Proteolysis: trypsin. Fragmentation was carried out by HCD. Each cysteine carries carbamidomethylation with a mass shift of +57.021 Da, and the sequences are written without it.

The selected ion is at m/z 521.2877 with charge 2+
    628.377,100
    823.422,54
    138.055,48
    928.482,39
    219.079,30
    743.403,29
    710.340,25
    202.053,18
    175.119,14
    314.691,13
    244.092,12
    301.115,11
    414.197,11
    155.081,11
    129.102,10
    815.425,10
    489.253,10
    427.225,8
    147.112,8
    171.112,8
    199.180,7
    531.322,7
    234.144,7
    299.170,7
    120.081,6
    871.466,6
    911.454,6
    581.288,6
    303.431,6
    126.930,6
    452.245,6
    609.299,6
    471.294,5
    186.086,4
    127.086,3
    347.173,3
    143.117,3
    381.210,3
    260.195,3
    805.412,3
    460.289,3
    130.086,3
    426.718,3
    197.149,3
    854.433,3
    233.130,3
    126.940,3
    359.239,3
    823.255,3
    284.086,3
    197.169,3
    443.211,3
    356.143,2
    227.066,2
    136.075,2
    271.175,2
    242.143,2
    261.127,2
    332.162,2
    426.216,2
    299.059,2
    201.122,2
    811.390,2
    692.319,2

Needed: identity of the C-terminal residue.
Arginine [R].

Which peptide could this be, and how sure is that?
IGQDPATALR, high

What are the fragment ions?
  143.117 a2
  171.112 b2
  175.119 y1
  186.086 internal GQ
  244.092 internal QD
  271.175 a3
  299.170 b3
  301.115 internal GQD
  314.691 y6^2+
  359.239 y3
  414.197 b4
  427.225 y8-H2O^2+
  460.289 y4
  531.322 y5
  628.377 y6
  743.403 y7
  854.433 y8-NH3
  871.466 y8
  911.454 y9-NH3
  928.482 y9

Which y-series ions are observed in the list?
y1, y3, y4, y5, y6, y7, y8 and y9.